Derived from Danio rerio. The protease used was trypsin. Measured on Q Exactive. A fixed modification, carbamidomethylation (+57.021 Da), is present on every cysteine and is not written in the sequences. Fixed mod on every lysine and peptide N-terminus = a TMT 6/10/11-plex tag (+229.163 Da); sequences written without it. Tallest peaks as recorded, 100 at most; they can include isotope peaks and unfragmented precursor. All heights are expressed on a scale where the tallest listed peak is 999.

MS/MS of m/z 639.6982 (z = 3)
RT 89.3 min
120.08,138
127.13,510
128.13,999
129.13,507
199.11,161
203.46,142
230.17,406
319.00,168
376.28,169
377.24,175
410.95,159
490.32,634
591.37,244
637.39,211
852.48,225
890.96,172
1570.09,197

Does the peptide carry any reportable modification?
None to report.

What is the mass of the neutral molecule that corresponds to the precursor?
Evaluating 3 × (m/z − 1.00728) gives 1916.073 Da.

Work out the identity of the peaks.
- y1 +K, 376.28
- y3 +TN, 591.37
- b1 +F, 377.24
- b2 +L, 490.32
- b3 +F, 637.39
- b6 +GTG, 852.48
- int. PT, 199.11
- imm(F), 120.08
- intact tag, 230.17
- reporter ion, 127.13
- reporter ion, 128.13
- reporter ion, 129.13

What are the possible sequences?
FLFGTGYPTITNK (very strong)

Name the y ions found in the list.
y1 and y3.

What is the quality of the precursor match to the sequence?
We calculate m/z 639.7011, so the error is -4.5 ppm.

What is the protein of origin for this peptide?
Ciliary microtubule inner protein 2B (cimip2b, A2RRW4), residues 203 to 215.